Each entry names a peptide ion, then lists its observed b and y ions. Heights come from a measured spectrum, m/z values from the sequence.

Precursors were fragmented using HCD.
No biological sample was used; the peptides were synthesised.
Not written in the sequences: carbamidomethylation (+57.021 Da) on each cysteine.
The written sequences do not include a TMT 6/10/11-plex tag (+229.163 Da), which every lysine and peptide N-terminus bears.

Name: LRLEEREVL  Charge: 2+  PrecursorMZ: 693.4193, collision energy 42
x=645.357 y=100 "y5"
x=513.817 y=96 "b6 2+"
x=578.338 y=87 "b7 2+"
x=516.314 y=67 "y4"
x=741.482 y=52 "b4"
x=343.254 y=50 "b1"
x=870.525 y=50 "b5"
x=499.355 y=43 "b2"
x=627.872 y=41 "b8 2+"
x=887.483 y=39 "y7"
x=132.102 y=30 "y1"
x=231.170 y=30 "y2"
x=371.245 y=30 "b4 2+"
x=774.399 y=28 "y6"
x=435.766 y=26 "b5 2+"
x=522.296 y=13 "y8 2+"
x=612.439 y=11 "b3"

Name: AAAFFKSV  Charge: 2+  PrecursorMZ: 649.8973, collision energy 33
x=301.207 y=100 "b1"
x=547.842 y=100 "b6 2+"
x=591.358 y=77 "b7 2+"
x=372.244 y=68 "b2"
x=443.282 y=64 "b3"
x=998.587 y=55 "y7"
x=590.350 y=50 "b4"
x=709.445 y=50 "y4"
x=856.513 y=45 "y5"
x=927.550 y=41 "y6"
x=562.376 y=36 "y3"
x=737.418 y=32 "b5"

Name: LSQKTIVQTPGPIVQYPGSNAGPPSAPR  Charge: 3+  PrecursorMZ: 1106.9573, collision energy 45
x=1107.554 y=100 "y12"
x=508.829 y=80 "b5 2+"
x=565.371 y=66 "b6 2+"
x=678.934 y=53 "b8 2+"
x=614.905 y=48 "b7 2+"
x=1016.650 y=40 "b5"
x=343.254 y=28 "b1"
x=624.346 y=28 "y6"
x=915.603 y=28 "b4"
x=681.368 y=26 "y7"
x=1129.734 y=26 "b6"
x=1270.617 y=26 "y13"
x=458.305 y=24 "b4 2+"
x=729.458 y=23 "b9 2+"
x=272.172 y=22 "y2"
x=1228.803 y=21 "b7"
x=175.119 y=19 "y1"
x=752.405 y=18 "y8"
x=558.345 y=17 "b3"
x=1010.501 y=16 "y11"
x=430.286 y=15 "b2"
x=1356.861 y=15 "b8"
x=1398.676 y=14 "y14"
x=866.448 y=13 "y9"
x=343.209 y=11 "y3"
x=806.495 y=10 "b11 2+"
x=1497.745 y=10 "y15"
x=527.294 y=8 "y5"
x=953.480 y=7 "y10"
x=1457.909 y=4 "b9"
x=1861.956 y=4 "y19"

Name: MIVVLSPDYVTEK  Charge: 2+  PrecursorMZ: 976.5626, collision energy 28
x=672.432 y=100 "b4"
x=573.363 y=95 "b3"
x=785.516 y=91 "b5"
x=474.295 y=82 "b2"
x=872.548 y=78 "b6"
x=1080.578 y=67 "y7"
x=361.211 y=58 "b1"
x=1167.609 y=50 "y8"
x=376.276 y=49 "y1"
x=868.498 y=32 "y5"
x=1280.694 y=29 "y9"
x=606.366 y=28 "y3"
x=1379.762 y=19 "y10"
x=505.318 y=15 "y2"
x=1084.627 y=12 "b8"
x=1478.830 y=11 "y11"
x=705.434 y=9 "y4"
x=983.525 y=4 "y6"
x=1346.759 y=4 "b10"
x=1247.691 y=3 "b9"
x=540.792 y=2 "y7 2+"
x=584.308 y=2 "y8 2+"
x=1576.849 y=2 "b12"

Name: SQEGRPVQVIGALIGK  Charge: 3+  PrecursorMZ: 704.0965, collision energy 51
x=433.297 y=100 "y2"
x=574.303 y=75 "b3"
x=445.261 y=57 "b2"
x=556.307 y=56 "b8 2+"
x=317.202 y=53 "b1"
x=376.276 y=39 "y1"
x=631.325 y=39 "b4"
x=690.893 y=39 "b11 2+"
x=546.381 y=35 "y3"
x=605.841 y=19 "b9 2+"
x=394.217 y=15 "b5 2+"
x=662.383 y=15 "b10 2+"
x=659.465 y=14 "y4"
x=726.412 y=12 "b12 2+"
x=787.524 y=12 "y6"
x=492.277 y=8 "b7 2+"
x=983.547 y=8 "b7"
x=1380.780 y=7 "b11"
x=730.502 y=6 "y5"
x=900.608 y=6 "y7"
x=1111.606 y=6 "b8"
x=442.743 y=4 "b6 2+"
x=999.676 y=3 "y8"
x=1451.817 y=1 "b12"

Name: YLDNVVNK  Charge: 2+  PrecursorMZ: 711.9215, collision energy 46
x=621.345 y=100 "b3"
x=393.234 y=89 "b1"
x=735.387 y=63 "b4"
x=490.319 y=35 "y2"
x=376.276 y=32 "y1"
x=506.318 y=25 "b2"
x=589.387 y=19 "y3"
x=834.456 y=13 "b5"
x=802.498 y=5 "y5"
x=688.456 y=3 "y4"
x=917.525 y=2 "y6"
x=933.524 y=2 "b6"

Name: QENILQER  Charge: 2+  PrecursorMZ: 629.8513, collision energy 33
x=175.119 y=100 "y1"
x=714.398 y=50 "b4"
x=601.314 y=38 "b3"
x=358.229 y=25 "b1"
x=487.271 y=25 "b2"
x=827.482 y=25 "b5"
x=772.431 y=12 "y6"
x=901.474 y=12 "y7"
x=1084.584 y=12 "b7"

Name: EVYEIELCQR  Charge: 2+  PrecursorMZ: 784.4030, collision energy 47
x=359.213 y=100 "b1"
x=750.387 y=62 "b4"
x=458.281 y=56 "b2"
x=175.119 y=47 "y1"
x=621.345 y=40 "b3"
x=303.178 y=13 "y2"
x=576.292 y=12 "y4"
x=863.471 y=8 "b5"
x=463.208 y=5 "y3"
x=992.514 y=5 "b6"
x=818.419 y=4 "y6"
x=705.335 y=2 "y5"
x=947.461 y=2 "y7"
x=1110.525 y=2 "y8"

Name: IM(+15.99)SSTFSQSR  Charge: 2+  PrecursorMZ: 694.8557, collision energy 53
x=175.119 y=100 "y1"
x=343.254 y=60 "b1"
x=262.151 y=24 "y2"
x=390.210 y=22 "y3"
x=624.310 y=20 "y5"
x=812.390 y=14 "y7"
x=725.358 y=11 "y6"
x=477.242 y=10 "y4"
x=490.290 y=5 "b2"
x=899.422 y=5 "y8"
x=577.322 y=3 "b3"
x=664.354 y=2 "b4"
x=765.401 y=1 "b5"

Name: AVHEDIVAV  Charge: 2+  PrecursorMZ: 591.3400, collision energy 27
x=447.748 y=100 "b6 2+"
x=497.282 y=66 "b7 2+"
x=391.206 y=55 "b5 2+"
x=532.801 y=40 "b8 2+"
x=391.706 y=14 "y7 2+"
x=894.488 y=5 "b6"
x=189.123 y=4 "y2"
x=781.404 y=4 "b5"
x=288.192 y=2 "y3"
x=333.692 y=2 "b4 2+"
x=537.335 y=2 "b3"
x=993.557 y=2 "b7"
x=666.377 y=1 "b4"